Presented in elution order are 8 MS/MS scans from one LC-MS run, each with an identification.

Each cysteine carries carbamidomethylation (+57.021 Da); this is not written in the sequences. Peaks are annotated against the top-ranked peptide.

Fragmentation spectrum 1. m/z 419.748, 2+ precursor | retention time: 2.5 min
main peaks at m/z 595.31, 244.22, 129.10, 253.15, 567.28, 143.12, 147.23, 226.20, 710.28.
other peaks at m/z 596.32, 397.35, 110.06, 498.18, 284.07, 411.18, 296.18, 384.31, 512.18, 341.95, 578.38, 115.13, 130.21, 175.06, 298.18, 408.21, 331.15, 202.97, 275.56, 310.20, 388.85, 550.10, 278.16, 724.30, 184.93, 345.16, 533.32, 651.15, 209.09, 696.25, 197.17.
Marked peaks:
147.23,y1 +K
244.22,y2 +P
710.28,y6
384.31,b3 +QVR
498.18,b4 +N
595.31,b5 +P
129.10,y1-H2O
226.20,y2-H2O
578.38,b5-NH3
567.28,a5
596.32,b5+i
Possible peptides:
#1 QVRNPPK [confident, 99%]
Bonds covered: 5 of 6
Order not shown by the fragments: V2-R3

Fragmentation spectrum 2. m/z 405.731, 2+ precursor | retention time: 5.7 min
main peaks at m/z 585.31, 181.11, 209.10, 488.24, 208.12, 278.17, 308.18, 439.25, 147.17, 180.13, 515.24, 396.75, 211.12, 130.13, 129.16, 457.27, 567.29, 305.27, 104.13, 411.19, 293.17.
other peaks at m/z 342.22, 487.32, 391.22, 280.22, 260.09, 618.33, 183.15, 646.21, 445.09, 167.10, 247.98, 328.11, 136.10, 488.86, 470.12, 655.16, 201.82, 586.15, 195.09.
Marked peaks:
147.17,y1 +K
278.17,y2 +M
391.22,y3 +L
488.24,y4 +P
585.31,y5 +P
293.17,y5²⁺
129.16,y1-H2O
130.13,y1-NH3
260.09,y2-H2O
567.29,y5-H2O
208.12,b2-H2O
209.10,b2-NH3
305.27,b3-H2O
515.24,b5-H2O
396.75,p-H2O²⁺
104.13,imm. M
586.15,y5+i
Possible peptides:
#1 QPPPLMK [confident, 99%]
Bonds covered: 5 of 6
Order not shown by the fragments: Q1-P2

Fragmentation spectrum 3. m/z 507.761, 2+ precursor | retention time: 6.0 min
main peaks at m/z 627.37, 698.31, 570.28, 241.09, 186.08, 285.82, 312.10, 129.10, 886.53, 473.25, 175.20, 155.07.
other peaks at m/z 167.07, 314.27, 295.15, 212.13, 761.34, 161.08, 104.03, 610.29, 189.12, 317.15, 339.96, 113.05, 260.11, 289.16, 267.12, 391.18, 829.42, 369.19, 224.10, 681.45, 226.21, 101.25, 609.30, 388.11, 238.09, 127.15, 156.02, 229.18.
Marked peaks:
175.20,y1 +R
473.25,y5
570.28,y6 +P
285.82,y6²⁺
627.37,y7 +G
314.27,y7²⁺
698.31,y8 +A
829.42,y9 +M
886.53,y10 +G
129.10,b2 +GA
186.08,b3 +G
317.15,b4 +M
388.11,b5 +A
229.18,y2-NH3
610.29,y7-NH3
681.45,y8-NH3
289.16,a4
104.03,imm. M
Possible peptides:
#1 GAGMAGPGGLAR [confident, 99%]
Bonds covered: 7 of 11
Order not shown by the fragments: G1-A2, G8-A11

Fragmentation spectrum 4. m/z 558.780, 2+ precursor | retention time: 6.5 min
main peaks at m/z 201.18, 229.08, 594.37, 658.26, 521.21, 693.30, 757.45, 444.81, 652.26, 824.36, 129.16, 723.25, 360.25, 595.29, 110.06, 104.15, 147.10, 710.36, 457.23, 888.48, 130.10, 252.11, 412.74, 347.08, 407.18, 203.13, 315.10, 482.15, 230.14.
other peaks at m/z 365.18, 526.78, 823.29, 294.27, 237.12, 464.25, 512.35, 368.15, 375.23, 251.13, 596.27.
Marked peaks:
147.10,y1 +K
294.27,y2 +M[Oxidation]
407.18,y3 +I
521.21,y4 +N
658.26,y5 +H
757.45,y6 +V
888.48,y7 +M
444.81,y7²⁺
229.08,b2 +DL
360.25,b3 +M
710.36,b6 +VHN
823.29,b7 +I
129.16,y1-H2O
693.30,b6-NH3
201.18,a2
104.15,imm. M
110.06,imm. H
Possible peptides:
#1 DLMVHNIM[Oxidation]K [confident, 99%]
Bonds covered: 7 of 8
Order not shown by the fragments: D1-L2

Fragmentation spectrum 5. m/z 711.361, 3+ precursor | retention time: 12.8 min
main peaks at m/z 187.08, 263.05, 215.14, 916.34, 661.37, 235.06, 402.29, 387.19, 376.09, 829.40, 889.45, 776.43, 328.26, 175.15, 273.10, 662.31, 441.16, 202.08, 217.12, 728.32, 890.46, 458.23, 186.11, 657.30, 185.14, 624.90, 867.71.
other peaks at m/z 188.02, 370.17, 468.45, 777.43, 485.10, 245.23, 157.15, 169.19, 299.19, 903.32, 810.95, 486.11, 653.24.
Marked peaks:
175.15,y1 +R
402.29,y3 +VK
661.37,y6 +SGD
776.43,y7 +D
889.45,y8 +L
624.90,y11²⁺ +LMD
867.71,y16²⁺
903.32,y17²⁺ +A
215.14,b2 +DV
328.26,b3 +I
157.15,y1-H2O
187.08,a2
662.31,y6+i
777.43,y7+i
890.46,y8+i
Possible peptides:
#1 DVIANSNAVLMDLDSGDVKR [probable, 90%]
Bonds covered: 9 of 19
Order not shown by the fragments: D1-V2, N5-V9, L10-D12, S15-D17, V18-K19

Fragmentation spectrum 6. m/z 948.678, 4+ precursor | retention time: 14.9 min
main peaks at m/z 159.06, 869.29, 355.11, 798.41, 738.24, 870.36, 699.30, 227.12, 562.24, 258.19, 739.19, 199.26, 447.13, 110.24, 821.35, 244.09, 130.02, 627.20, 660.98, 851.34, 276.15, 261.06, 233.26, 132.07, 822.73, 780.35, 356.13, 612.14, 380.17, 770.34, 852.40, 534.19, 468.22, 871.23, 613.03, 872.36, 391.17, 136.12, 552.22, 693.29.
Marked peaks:
276.15,y2 +EK
391.17,y3 +D
738.24,y6 +PSY
380.17,b3 +ELH
552.22,b5 +GD
699.30,b6 +F
798.41,b7 +V
869.29,b8 +A
258.19,y2-H2O
534.19,b5-H2O
780.35,b7-H2O
770.34,a7
136.12,imm. Y
159.06,imm. W
739.19,y6+i
870.36,b8+i
Possible peptides:
#1 ELHGDFVAPEQLWPYGEDVPFHDDLM[Oxidation]PSYDEK [probable, 90%]
Bonds covered: 8 of 31
Order not shown by the fragments: E1-H3, G4-D5, P9-M26, P27-Y29, E31-K32

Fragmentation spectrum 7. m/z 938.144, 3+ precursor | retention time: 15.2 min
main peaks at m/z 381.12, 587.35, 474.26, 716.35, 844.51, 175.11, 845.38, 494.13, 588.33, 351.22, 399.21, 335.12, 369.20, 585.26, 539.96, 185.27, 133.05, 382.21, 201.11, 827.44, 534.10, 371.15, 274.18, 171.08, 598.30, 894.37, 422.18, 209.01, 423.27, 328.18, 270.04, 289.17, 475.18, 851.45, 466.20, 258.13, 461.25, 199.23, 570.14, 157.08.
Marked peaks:
175.11,y1 +R
274.18,y2 +V
474.26,y4 +SL
587.35,y5 +L
716.35,y6 +E
844.51,y7 +Q
399.21,b4
598.30,b11²⁺
157.08,y1-H2O
369.20,y3-H2O
827.44,y7-NH3
209.01,b2-H2O
381.12,b4-H2O
851.45,b8-NH3
371.15,a4
382.21,b4-H2O+i
475.18,y4+i
588.33,y5+i
845.38,y7+i
Possible peptides:
#1 EPGDLAERVEVVALSDCQQELSLVR [probable, 90%]
Bonds covered: 8 of 24
Order not shown by the fragments: E1-D4, L5-V11, V12-Q18, S22-L23

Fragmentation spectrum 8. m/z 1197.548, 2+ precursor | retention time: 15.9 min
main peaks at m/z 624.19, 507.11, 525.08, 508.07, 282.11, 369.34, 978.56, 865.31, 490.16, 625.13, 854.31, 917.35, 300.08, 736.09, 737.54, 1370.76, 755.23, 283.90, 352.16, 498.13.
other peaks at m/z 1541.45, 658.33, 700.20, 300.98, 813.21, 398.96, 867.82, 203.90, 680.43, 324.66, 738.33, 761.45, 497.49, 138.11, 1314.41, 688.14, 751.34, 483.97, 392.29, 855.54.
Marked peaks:
369.34,y3 +PPR
917.35,y7
1370.76,y12
525.08,b5
624.19,b6 +V
755.23,b7 +M
854.31,b8 +V
352.16,y3-NH3
392.29,b4-H2O
507.11,b5-H2O
625.13,b6+i
Possible peptides:
#1 [Gln->pyro-Glu]-QNPSDVMVAVGEPAVMECQPPR [probable, 90%]
Bonds covered: 7 of 21
Order not shown by the fragments: Q1-D5, A9-V10, G11-V15, M16-Q19, P20-R22

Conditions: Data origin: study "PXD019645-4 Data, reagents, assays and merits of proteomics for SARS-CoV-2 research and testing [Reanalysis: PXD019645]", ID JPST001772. Spectral libraries for DIA and PRM assays of viral proteins were also generated. Protein digestion was performed with trypsin. Source instrument: Orbitrap Fusion Lumos. Fragment m/z values are accurate only to about 0.5.